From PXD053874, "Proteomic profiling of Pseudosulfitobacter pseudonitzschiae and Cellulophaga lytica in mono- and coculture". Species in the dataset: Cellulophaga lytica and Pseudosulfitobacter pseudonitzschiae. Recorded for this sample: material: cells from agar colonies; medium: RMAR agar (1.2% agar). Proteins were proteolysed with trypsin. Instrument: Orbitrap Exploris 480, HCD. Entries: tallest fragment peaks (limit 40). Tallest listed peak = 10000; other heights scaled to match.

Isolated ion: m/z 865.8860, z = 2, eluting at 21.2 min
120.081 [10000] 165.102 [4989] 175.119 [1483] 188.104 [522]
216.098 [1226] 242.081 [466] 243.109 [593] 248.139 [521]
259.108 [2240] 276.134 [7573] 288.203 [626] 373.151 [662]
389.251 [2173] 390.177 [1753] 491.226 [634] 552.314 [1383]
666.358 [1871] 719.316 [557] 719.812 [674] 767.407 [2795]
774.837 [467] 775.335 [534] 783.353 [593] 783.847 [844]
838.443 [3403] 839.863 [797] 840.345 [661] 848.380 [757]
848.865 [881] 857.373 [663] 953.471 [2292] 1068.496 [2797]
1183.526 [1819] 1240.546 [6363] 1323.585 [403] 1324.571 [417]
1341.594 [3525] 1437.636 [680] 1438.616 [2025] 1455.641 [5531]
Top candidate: FQNTGDDDATNYTIR
Estimated confidence: near certain
Other contenders: none
PTMs: none
Elemental formula: C72H107N21O29
Error: +1.8 ppm
Matched intensity: 87%
Bond coverage: 13 of 14
Species: Cellulophaga lytica
Measured neutral mass: 1729.757 Da
Peak labels: 120.081 -> F immonium; 276.134 -> b2; 1240.546 -> y11; 1455.641 -> y13; 1341.594 -> y12; 838.443 -> y7; 1068.496 -> y9; 767.407 -> y6; 953.471 -> y8; 259.108 -> b2-NH3; 389.251 -> y3; 1438.616 -> y13-NH3; 666.358 -> y5; 1183.526 -> y10; 390.177 -> b3; 175.119 -> y1; 552.314 -> y4; 216.098 -> int(NT); 1437.636 -> y13-H2O; 719.812 -> y13-NH3 2+; 857.373 -> parent-NH3 2+; 373.151 -> b3-NH3; 491.226 -> b4; 288.203 -> y2; 243.109 -> int(QN); 783.353 -> y14-H2O 2+; 719.316 -> y13-H2O 2+; 188.104 -> int(NT-CO); 248.139 -> a2; 1324.571 -> y12-NH3; 1323.585 -> y12-H2O